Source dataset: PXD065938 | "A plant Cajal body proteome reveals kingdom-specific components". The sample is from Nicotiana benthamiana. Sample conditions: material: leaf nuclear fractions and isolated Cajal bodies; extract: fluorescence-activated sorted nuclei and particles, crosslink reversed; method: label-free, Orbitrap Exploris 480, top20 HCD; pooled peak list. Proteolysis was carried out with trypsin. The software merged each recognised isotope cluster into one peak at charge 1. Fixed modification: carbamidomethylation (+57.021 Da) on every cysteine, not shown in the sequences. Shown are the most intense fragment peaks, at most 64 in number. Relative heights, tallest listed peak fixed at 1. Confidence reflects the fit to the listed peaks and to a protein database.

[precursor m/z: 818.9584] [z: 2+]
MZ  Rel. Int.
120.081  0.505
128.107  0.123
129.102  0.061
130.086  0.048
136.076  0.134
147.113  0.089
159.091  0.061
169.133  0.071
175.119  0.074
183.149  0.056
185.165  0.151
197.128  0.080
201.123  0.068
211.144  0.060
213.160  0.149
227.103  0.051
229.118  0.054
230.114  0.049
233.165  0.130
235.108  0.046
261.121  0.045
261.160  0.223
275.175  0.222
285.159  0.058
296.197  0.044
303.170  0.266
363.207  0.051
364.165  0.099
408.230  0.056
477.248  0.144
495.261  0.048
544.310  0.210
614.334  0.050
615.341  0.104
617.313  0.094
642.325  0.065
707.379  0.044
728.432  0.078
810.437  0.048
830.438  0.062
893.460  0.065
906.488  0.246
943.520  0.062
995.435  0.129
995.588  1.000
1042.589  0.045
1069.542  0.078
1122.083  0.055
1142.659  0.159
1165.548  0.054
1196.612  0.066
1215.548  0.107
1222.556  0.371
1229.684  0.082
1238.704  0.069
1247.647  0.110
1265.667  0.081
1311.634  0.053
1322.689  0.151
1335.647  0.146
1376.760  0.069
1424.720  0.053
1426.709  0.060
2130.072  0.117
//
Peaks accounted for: 147.113 -> y1, 544.310 -> y6, 615.341 -> y7, 728.432 -> y8, 995.588 -> y11, 1142.659 -> y12, 1229.684 -> y13, 261.160 -> b2, 408.230 -> b3, 495.261 -> b4, 642.325 -> b5, 1376.760 -> b13, 129.102 -> y1-H2O, 130.086 -> y1-NH3, 477.248 -> b4-H2O, 233.165 -> a2, 614.334 -> a5, 810.437 -> prec-NH3++, 169.133 -> int(PV-CO), 197.128 -> int(PV), 235.108 -> int(FS), 120.081 -> F immonium
Proposed sequence: FLFSFPGLLAPVSGGK (confidence 0.99)
Modified residues: none
Chemical formula: C81H121N17O19
Calculated mass: 1635.9025 Da
Mass error: -0.1 ppm
Share of listed intensity explained: 45%
Cleavages seen: 9 of 15
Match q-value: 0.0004
Measured neutral mass: 1635.902 Da